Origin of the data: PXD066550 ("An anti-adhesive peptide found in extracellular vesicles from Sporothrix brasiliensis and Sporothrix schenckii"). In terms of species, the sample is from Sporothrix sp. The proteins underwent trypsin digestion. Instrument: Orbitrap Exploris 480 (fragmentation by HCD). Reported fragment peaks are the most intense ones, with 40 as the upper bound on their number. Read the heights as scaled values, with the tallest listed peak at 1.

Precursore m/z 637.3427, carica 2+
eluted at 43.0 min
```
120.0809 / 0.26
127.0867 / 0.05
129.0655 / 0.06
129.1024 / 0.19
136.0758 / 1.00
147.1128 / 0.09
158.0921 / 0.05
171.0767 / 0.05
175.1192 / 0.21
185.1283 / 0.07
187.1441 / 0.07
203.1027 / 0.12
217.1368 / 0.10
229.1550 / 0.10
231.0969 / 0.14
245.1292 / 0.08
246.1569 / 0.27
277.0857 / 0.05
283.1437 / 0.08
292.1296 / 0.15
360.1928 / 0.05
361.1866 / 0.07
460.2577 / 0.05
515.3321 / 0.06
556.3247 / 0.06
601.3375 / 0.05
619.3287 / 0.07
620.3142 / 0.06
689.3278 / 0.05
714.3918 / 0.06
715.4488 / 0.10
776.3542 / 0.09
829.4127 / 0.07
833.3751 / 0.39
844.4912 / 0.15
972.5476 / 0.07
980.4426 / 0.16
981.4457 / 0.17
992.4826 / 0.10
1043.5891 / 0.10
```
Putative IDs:
#1 TEAQETVVQLR	very high, 99%
Elemental formula: C53H92N16O20
Calculated monoisotopic mass: 1272.6674 Da
Precursor error: +2.7 ppm
Backbone bonds with an ion: 6 of 10
Residues whose order the peaks leave open: T1-E2, T6-V7, V8-L10
Peak assignments:
```
120.0809 / 0.26 "?"
127.0867 / 0.05 "?"
129.0655 / 0.06 "?"
129.1024 / 0.19 "?"
136.0758 / 1.00 "?"
147.1128 / 0.09 "?"
158.0921 / 0.05 "y1-NH3"
171.0767 / 0.05 "?"
175.1192 / 0.21 "y1"
185.1283 / 0.07 "?"
187.1441 / 0.07 "?"
203.1027 / 0.12 "a2"
217.1368 / 0.10 "?"
229.1550 / 0.10 "?"
231.0969 / 0.14 "b2"
245.1292 / 0.08 "?"
246.1569 / 0.27 "?"
277.0857 / 0.05 "?"
283.1437 / 0.08 "?"
292.1296 / 0.15 "?"
360.1928 / 0.05 "?"
361.1866 / 0.07 "?"
460.2577 / 0.05 "?"
515.3321 / 0.06 "y4"
556.3247 / 0.06 "?"
601.3375 / 0.05 "?"
619.3287 / 0.07 "?"
620.3142 / 0.06 "?"
689.3278 / 0.05 "?"
714.3918 / 0.06 "?"
715.4488 / 0.10 "y6"
776.3542 / 0.09 "?"
829.4127 / 0.07 "?"
833.3751 / 0.39 "?"
844.4912 / 0.15 "y7"
972.5476 / 0.07 "y8"
980.4426 / 0.16 "?"
981.4457 / 0.17 "?"
992.4826 / 0.10 "?"
1043.5891 / 0.10 "y9"
```
Likely interfering peptide: AGYFGSNDVDAR/2 at m/z 636.29, with b2 = 129.0655, y2 = 246.1569, b3 = 292.1296, y3 = 361.1866, y6 = 689.3278, y7 = 776.3542, y8 = 833.3751, y9 = 980.4426